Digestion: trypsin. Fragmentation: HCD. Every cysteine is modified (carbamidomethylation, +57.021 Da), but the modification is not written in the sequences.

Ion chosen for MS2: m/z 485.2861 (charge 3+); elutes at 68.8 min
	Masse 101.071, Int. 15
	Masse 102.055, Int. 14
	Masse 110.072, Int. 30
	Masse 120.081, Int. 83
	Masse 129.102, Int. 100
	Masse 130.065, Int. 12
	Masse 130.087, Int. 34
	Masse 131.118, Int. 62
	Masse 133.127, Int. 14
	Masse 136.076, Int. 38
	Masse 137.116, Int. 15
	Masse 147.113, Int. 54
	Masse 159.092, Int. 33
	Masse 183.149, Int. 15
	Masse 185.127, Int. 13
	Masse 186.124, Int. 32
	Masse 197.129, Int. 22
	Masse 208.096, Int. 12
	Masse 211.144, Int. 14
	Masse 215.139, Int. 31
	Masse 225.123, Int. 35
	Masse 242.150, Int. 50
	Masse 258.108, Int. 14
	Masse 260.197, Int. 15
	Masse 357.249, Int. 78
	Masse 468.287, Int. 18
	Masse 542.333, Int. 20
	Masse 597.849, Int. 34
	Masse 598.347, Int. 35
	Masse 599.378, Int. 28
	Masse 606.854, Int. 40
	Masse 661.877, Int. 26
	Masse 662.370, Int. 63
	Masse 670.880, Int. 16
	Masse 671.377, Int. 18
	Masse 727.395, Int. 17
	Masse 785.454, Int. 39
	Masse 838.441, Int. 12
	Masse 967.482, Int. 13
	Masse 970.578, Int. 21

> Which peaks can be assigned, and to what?
imm(Q) 101.071
imm(E) 102.055
y1-H2O 129.102
y1-NH3 130.087
y1 147.113
imm(W) 159.092
int. PL-CO 183.149
int. GK 186.124
int. PL 211.144
b2-NH3 225.123
b2 242.150
int. QE 258.108
y2 260.197
y3 357.249
y4-H2O 468.287
y9²⁺ 542.333
y10-H2O²⁺ 597.849
y10-NH3²⁺ 598.347
y5 599.378
y10²⁺ 606.854
y11-H2O²⁺ 661.877
y11-NH3²⁺ 662.370
y11²⁺ 670.880
y11²⁺+i 671.377
y6 785.454
b7-NH3 838.441
y8 970.578

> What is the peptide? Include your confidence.
LQELGKWLEPLK
Conf.: very strong

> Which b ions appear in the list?
b2.

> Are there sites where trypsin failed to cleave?
Yes: after K6 (1 in all).

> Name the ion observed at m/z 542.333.
Ion: y9²⁺. m/z: 542.333. Corresponds to the last 9 residues (LGKWLEPLK), charge 2+.